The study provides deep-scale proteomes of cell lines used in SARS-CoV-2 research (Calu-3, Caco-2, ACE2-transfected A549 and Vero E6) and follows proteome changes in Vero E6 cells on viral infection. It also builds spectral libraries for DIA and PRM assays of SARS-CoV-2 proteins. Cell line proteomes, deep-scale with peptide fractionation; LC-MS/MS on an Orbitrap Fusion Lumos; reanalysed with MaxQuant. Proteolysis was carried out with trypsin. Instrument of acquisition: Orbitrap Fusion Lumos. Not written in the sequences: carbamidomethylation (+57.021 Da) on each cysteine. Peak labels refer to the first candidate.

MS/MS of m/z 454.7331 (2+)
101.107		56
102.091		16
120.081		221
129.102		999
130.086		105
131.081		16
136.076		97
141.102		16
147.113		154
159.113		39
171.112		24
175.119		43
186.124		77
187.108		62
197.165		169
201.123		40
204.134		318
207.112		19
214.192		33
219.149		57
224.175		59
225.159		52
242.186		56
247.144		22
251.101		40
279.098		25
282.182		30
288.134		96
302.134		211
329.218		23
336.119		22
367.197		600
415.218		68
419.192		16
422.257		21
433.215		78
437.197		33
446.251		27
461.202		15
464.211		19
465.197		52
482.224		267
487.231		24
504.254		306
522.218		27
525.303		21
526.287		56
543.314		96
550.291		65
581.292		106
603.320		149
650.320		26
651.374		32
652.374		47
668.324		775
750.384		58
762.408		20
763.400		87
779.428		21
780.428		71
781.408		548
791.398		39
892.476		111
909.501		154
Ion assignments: 175.119 is y1+, 433.215 is y4+, 504.254 is y5+, 603.320 is y6+, 750.384 is y7+, 288.134 is b3-H2O+, 131.081 is a2+, 120.081 is Imm-F
Candidate peptides:
1) ASFVASGNR 0.90
PTMs: none; Calculated monoisotopic mass: 907.4512 Da; Cleavages seen: 5 of 8; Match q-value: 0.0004